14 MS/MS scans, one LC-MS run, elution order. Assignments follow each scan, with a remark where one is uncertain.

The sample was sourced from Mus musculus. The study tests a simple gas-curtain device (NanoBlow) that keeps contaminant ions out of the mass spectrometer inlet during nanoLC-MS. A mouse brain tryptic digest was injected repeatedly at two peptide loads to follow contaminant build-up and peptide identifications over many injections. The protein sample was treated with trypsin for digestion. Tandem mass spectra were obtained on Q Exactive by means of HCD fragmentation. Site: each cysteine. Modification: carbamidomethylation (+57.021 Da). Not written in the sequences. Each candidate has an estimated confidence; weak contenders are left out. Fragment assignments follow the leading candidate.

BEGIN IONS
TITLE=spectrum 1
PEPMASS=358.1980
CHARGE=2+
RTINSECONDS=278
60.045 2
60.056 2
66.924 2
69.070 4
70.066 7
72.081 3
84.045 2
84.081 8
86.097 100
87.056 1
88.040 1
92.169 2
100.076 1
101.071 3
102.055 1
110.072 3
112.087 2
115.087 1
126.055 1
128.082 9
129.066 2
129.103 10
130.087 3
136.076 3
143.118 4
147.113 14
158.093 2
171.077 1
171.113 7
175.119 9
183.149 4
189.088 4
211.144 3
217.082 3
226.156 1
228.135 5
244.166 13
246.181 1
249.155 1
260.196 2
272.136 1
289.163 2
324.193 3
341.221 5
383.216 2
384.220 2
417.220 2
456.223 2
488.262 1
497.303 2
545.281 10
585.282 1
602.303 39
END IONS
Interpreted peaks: Q-NH3 immonium 84.045 | L/I immonium 86.097 | N immonium 87.056 | Q immonium 101.071 | R-NH3 immonium 112.087 | int(GA) 129.066 | a2 143.118 | y1-NH3 158.093 | b2 171.113 | y1 175.119 | b3 228.135 | y2-NH3 272.136 | y2 289.163 | y3 417.220 | y4 488.262 | y5 545.281 | y6-NH3 585.282 | y6 602.303
Likeliest peptide: IGGAQNR [confident]
Elemental formula: C28H50N12O10 | Calculated mass: 714.3773 Da | Matched intensity: 60% | Protein's organism: Mus musculus

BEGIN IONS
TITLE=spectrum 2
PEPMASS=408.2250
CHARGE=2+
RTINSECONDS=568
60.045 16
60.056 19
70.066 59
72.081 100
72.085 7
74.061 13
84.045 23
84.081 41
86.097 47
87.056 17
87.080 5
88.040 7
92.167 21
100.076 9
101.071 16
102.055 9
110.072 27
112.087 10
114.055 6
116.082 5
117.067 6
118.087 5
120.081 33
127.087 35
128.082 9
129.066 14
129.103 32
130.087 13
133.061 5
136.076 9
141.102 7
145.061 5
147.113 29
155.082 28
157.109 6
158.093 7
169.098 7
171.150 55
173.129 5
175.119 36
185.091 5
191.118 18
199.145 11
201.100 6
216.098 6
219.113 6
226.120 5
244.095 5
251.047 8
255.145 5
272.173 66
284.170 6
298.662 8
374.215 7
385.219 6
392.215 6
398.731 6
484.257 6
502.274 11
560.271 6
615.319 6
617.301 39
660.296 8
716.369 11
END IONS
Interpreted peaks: V immonium 72.081 | Q-NH3 immonium 84.045 | D immonium 88.040 | Q immonium 101.071 | R-NH3 immonium 112.087 | y1-H2O 157.109 | y1-NH3 158.093 | a2 171.150 | y1 175.119 | b2 199.145 | y3 374.215 | y4 502.274 | y5 617.301 | y6 716.369
Likeliest peptide: VVDQAQR [confident]
Elemental formula: C33H58N12O12 | Calculated mass: 814.4297 Da | Matched intensity: 32% | Protein's organism: Mus musculus

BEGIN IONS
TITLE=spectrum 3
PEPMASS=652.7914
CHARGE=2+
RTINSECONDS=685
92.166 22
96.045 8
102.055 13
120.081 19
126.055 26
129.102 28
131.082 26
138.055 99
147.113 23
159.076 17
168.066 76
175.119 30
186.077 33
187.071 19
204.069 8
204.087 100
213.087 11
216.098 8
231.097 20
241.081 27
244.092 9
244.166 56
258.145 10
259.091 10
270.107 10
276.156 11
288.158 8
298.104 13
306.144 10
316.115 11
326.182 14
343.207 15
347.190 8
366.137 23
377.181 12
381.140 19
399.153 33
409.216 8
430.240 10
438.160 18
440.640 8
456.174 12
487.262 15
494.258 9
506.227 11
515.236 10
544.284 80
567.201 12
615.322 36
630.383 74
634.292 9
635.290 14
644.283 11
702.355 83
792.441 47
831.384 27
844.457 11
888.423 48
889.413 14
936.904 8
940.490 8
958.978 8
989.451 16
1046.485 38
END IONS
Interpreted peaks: a1 102.055 | y1 175.119 | int(GTG) 216.098 | a2 231.097 | b2-H2O 241.081 | b2 259.091 | b3-H2O 298.104 | b3 316.115 | y3-NH3 326.182 | y3 343.207 | b4-H2O 399.153 | y4 430.240 | b5-H2O 456.174 | y5 487.262 | y12-NH3++ 515.236 | y6 544.284 | y7 615.322 | precursor-NH3++ 644.283 | y8 702.355 | y9 831.384 | y10 888.423 | y11 989.451 | y12 1046.485
Likeliest peptide: EEGTGESAGGSPAR [confident]
Elemental formula: C50H81N17O24 | Calculated mass: 1303.5640 Da | Matched intensity: 38% | Protein's organism: Mus musculus

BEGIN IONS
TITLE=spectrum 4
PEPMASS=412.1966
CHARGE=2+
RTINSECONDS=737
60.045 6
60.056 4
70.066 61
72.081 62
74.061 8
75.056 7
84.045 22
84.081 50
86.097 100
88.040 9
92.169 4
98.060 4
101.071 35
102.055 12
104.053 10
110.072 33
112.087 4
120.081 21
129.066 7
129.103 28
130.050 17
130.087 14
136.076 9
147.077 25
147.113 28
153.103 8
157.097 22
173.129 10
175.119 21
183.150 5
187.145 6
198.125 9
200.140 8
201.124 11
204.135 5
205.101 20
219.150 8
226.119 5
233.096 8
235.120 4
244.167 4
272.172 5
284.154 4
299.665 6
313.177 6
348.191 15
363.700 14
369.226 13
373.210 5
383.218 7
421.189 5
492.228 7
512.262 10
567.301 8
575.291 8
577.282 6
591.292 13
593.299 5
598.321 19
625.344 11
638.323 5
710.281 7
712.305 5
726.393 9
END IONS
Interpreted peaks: V immonium 72.081 | a1 74.061 | K-NH3 immonium 84.081 | M immonium 104.053 | y1-H2O 129.103 | y1-NH3 130.087 | y1 147.113 | y2 204.135 | a2 205.101 | b2 233.096 | y4 421.189 | y5 492.228 | y6 591.292
Likeliest peptide: TMVAGCGK [confident]
Elemental formula: C32H58N10O11S2 | Calculated mass: 822.3728 Da | Matched intensity: 28% | Protein's organism: Mus musculus

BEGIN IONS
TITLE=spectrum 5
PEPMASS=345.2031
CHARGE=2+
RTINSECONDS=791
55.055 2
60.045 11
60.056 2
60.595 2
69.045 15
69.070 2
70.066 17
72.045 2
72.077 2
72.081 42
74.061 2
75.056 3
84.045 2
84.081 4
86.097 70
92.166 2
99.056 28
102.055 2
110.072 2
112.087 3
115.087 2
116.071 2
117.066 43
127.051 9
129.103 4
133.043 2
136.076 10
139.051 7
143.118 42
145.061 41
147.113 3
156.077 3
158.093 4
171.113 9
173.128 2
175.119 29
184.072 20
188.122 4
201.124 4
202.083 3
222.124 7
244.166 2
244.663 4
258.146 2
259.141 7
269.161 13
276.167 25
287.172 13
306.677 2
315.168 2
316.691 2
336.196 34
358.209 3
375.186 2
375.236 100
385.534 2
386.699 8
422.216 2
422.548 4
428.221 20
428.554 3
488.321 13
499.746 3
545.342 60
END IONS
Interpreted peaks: S immonium 60.045 | V immonium 72.081 | T immonium 74.061 | L/I immonium 86.097 | R-NH3 immonium 112.087 | a2 117.066 | b2-H2O 127.051 | int(GI-CO) 143.118 | b2 145.061 | y1-NH3 158.093 | int(GI) 171.113 | int(VT-CO) 173.128 | y1 175.119 | b3-H2O 184.072 | int(VT) 201.124 | b3 202.083 | y4++ 244.663 | int(SGI) 258.146 | y2-NH3 259.141 | y2 276.167 | a4 287.172 | b4 315.168 | y6++ 316.691 | precursor-H2O++ 336.196 | y3-NH3 358.209 | y3 375.236 | y4 488.321 | y5 545.342
Likeliest peptide: GSGIVTR [confident]
Elemental formula: C28H52N10O10 | Calculated mass: 688.3868 Da | Matched intensity: 76%

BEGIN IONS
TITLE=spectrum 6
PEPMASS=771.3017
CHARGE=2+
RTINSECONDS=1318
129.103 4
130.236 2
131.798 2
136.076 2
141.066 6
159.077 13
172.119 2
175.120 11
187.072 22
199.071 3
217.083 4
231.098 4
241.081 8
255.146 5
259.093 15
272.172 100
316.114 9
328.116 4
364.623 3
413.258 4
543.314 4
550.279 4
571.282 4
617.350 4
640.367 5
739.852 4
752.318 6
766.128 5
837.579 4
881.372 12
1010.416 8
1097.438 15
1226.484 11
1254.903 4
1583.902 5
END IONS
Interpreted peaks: Y immonium 136.076 | a2 159.077 | y1 175.120 | b2 187.072 | int(ES-H2O) 199.071 | int(ES) 217.083 | int(EE-CO) 231.098 | int(EE-H2O) 241.081 | y2-NH3 255.146 | int(EE) 259.093 | y2 272.172 | b3 316.114 | y6 752.318 | y7 881.372 | y8 1010.416 | y9 1097.438 | y10 1226.484
Likeliest peptide: GEEESEEDSYDPR [confident]
Elemental formula: C61H88N16O31 | Calculated mass: 1540.5801 Da | Matched intensity: 78% | Protein's organism: Mus musculus

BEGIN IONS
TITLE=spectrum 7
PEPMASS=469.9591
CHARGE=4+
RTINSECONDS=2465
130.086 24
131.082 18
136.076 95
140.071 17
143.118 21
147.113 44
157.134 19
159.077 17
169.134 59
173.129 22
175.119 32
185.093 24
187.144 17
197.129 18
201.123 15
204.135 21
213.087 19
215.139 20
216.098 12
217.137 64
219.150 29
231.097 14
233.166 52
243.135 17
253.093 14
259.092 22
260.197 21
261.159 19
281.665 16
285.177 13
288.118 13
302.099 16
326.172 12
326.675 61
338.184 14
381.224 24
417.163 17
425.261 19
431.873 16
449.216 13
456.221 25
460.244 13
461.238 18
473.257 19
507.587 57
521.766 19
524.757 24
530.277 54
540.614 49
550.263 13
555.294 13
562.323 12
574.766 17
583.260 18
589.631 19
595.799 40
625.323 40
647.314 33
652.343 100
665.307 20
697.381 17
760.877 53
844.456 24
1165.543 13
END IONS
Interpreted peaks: y1-NH3 130.086 | a2 131.082 | Y immonium 136.076 | y1 147.113 | b2 159.077 | b3 288.118 | y3 381.224 | b4 417.163 | y9-H2O++ 574.766 | y10++ 665.307
Likeliest peptide: SAEEMYEEMMHKPHK [probable]
Elemental formula: C79H121N21O26S3 | Calculated mass: 1875.7954 Da | Matched intensity: 17% | Protein's organism: Mus musculus

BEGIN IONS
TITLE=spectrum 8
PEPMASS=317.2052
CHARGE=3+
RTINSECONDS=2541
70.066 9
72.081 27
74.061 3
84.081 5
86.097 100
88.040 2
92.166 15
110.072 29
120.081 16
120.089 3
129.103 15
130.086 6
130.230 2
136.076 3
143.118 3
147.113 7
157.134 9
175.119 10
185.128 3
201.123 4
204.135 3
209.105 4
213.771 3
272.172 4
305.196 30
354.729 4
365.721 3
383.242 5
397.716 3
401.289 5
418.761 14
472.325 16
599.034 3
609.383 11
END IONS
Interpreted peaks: V immonium 72.081 | L/I immonium 86.097 | H immonium 110.072 | a2 157.134 | y1 175.119 | b2 185.128 | int(HA) 209.105 | y5++ 305.196 | y6++ 354.729 | y7++ 383.242 | y3 401.289 | y8++ 418.761 | y4 472.325 | y5 609.383
Likeliest peptide: LAGVHALLR [confident]
Elemental formula: C43H76N14O10 | Calculated mass: 948.5869 Da | Matched intensity: 70% | Protein's organism: Mus musculus

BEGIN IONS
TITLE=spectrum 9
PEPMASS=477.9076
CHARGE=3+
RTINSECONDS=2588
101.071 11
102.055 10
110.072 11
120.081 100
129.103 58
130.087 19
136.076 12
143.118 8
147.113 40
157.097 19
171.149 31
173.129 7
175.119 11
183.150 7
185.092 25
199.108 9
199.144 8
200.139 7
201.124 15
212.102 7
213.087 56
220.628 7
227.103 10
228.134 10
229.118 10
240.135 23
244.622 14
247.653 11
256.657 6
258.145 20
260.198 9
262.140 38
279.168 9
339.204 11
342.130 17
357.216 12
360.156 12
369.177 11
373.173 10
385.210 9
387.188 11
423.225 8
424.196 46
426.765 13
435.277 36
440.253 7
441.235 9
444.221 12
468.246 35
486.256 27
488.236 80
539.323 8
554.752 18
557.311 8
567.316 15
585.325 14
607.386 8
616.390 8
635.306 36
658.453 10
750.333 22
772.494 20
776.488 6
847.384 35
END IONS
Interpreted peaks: a1 102.055 | F immonium 120.081 | y1-H2O 129.103 | y1-NH3 130.087 | y1 147.113 | int(VV-CO) 171.149 | b3-H2O++ 185.092 | int(PE-CO) 199.108 | int(VV) 199.144 | int(EV-CO) 201.124 | int(PD) 213.087 | int(PE) 227.103 | int(EV) 229.118 | b2-H2O 240.135 | y4++ 244.622 | b2 258.145 | y2 262.140 | int(KEV-H2O) 339.204 | int(PED) 342.130 | int(KEV) 357.216 | int(PDF) 360.156 | b3-H2O 369.177 | y3-H2O 373.173 | b3 387.188 | y7++ 424.196 | b4-H2O 468.246 | b4 486.256 | y4 488.236 | b5-H2O 567.316 | b5 585.325 | y5 635.306 | y6 750.333 | y7 847.384
Likeliest peptide: EKEVVPDFPEDK [confident]
Elemental formula: C64H98N14O23 | Calculated mass: 1430.6929 Da | Matched intensity: 73% | Protein's organism: Mus musculus

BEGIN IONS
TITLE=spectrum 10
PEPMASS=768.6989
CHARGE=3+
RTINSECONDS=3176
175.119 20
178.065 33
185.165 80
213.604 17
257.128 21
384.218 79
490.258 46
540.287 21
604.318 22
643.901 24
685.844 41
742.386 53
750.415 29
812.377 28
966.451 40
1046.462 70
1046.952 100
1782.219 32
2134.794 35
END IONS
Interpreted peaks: y1 175.119 | a2 185.165 | y6++ 384.218 | y8++ 490.258 | y10++ 604.318 | y11++ 685.844 | y12++ 742.386 | y15++ 966.451 | y16++ 1046.462
Likeliest peptide: LVCCCQLYEVPDPNRPQR [probable]
Elemental formula: C96H154N30O30S3 | Calculated mass: 2303.0609 Da | Matched intensity: 57% | Protein's organism: Mus musculus

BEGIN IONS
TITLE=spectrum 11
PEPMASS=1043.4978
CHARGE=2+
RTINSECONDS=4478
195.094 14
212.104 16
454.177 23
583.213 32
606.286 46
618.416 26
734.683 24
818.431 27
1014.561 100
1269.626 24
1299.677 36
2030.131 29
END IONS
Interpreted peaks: b5-H2O 454.177 | b6-H2O 583.213 | y5 606.286 | y7 818.431 | y9 1014.561 | y12 1299.677
Likeliest peptide: (-17.03)-QMAGTEGEGEVPVLVTSENR [possible]

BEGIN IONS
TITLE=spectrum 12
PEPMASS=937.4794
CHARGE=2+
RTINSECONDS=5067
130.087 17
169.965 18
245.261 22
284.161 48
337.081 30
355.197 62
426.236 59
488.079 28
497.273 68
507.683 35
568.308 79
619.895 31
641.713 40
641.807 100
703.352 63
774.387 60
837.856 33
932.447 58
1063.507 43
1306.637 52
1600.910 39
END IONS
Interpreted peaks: b3 284.161 | b4 355.197 | b5 426.236 | b6 497.273 | b7 568.308 | y9 703.352 | y10 774.387 | y12 932.447 | y13 1063.507 | y16 1306.637
Likeliest peptide: (+42.01)-AVAAAAAATAMSAAGGGGASAAR [probable]
Elemental formula: C75H128N26O28S | Calculated mass: 1872.9112 Da | Matched intensity: 60% | Protein's organism: Mus musculus

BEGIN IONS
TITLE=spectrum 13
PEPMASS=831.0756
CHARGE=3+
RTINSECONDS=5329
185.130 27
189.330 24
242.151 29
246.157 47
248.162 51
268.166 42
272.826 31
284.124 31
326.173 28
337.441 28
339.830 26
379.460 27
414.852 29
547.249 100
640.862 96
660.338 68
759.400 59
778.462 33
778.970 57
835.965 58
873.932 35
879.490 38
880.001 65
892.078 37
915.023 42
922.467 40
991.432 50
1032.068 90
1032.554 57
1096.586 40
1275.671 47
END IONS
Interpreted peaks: y2 246.157 | y5 547.249 | y6 660.338 | y7 759.400 | y8 922.467 | y17++ 991.432
Likeliest peptide: VTLPVPDQEGQEEFYVLGEDAR [probable]
Elemental formula: C110H167N27O39 | Calculated mass: 2490.1914 Da | Matched intensity: 25% | Protein's organism: Mus musculus

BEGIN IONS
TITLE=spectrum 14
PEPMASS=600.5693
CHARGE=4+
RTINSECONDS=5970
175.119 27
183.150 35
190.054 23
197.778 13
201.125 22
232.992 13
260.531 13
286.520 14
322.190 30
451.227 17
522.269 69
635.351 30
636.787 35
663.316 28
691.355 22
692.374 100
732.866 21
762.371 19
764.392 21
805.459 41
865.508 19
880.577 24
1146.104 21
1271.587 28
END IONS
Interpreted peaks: y1 175.119 | int(SL) 201.125 | y2 322.190 | y3 451.227 | y4 522.269 | y5 635.351 | y6 692.374 | y7 805.459
Likeliest peptide: IANDNSLNHEYLPILGLAEFR [probable]
Elemental formula: C108H167N29O33 | Calculated mass: 2398.2281 Da | Matched intensity: 49% | Protein's organism: Mus musculus